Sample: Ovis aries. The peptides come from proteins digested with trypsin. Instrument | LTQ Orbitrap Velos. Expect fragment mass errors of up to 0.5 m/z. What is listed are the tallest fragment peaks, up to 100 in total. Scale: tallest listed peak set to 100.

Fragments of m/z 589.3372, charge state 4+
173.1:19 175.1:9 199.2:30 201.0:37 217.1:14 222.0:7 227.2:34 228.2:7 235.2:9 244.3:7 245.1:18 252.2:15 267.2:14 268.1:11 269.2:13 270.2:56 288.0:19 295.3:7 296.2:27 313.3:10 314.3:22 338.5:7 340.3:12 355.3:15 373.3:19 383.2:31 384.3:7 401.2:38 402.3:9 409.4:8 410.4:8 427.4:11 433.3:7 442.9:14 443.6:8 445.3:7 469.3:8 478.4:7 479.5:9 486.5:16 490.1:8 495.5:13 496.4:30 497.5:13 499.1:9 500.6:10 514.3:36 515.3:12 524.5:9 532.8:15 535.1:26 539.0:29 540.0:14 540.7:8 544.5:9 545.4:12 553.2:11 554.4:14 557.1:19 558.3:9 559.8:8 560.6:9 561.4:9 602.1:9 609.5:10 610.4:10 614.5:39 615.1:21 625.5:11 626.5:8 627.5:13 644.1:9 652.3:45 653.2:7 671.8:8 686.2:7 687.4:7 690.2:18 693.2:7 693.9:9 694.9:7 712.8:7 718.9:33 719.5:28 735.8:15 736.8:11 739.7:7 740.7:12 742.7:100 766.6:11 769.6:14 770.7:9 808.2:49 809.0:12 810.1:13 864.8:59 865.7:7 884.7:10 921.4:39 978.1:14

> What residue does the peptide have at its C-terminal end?
Lysine, K.

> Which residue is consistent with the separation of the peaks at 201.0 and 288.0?
The observed gap, 87.0, agrees with the residue mass of serine (S), 87.0.

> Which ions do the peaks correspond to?
173.1  a2
201.0  b2
288.0  b3
383.2  b4-H2O
384.3  b4-H2O 13C
401.2  b4
402.3  b4 13C
496.4  b5-H2O
497.5  b5-H2O 13C
514.3  b5
515.3  b5 13C
545.4  y4
553.2  b10(2+)
614.5  y15(3+)
625.5  y10(2+)
652.3  y16(3+)
693.9  y11(2+) or b18(3+)
718.9  y18(3+)
735.8  b13(2+)
742.7  y12(2+)
808.2  y13(2+)
864.8  y14(2+)
921.4  y15(2+)

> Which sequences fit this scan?
LSSLIIIMPHHVEPLERLEK [0.99]

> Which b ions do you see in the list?
b2, b3, b4, b5, b10 and b13.